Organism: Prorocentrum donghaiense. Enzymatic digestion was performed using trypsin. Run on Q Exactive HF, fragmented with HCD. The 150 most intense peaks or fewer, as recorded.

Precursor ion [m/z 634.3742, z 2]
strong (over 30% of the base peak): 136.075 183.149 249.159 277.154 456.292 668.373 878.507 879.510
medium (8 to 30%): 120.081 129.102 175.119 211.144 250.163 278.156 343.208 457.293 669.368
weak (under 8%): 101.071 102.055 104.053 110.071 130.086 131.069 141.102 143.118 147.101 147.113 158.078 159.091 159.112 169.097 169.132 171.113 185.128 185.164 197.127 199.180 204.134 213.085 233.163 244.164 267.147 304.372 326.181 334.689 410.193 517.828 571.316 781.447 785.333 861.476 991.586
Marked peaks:
  175.119 y1
  343.208 y3
  456.292 y4
  571.316 y5
  668.373 y6
  334.689 y6++
  878.507 y8
  991.586 y9
  277.154 b2
  326.181 y3-NH3
  861.476 y8-NH3
  249.159 a2
  141.102 int(PA-CO)
  169.097 int(PA)
  183.149 int(IP-CO)
  211.144 int(IP)
  213.085 int(PD)
  136.075 Y immonium
  250.163 a2 isotope
  278.156 b2 isotope
  457.293 y4 isotope
  879.510 y8 isotope
Putative IDs:
  IYIPLPDLPAR: 0.99
Mods: none | Chemical formula: C61H98N14O15 | Theoretical neutral mass: 1266.7336 Da | Share of listed intensity explained: 83% | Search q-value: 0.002 | Observed mass: 1266.734 Da | Specificity: one end was not made by the enzyme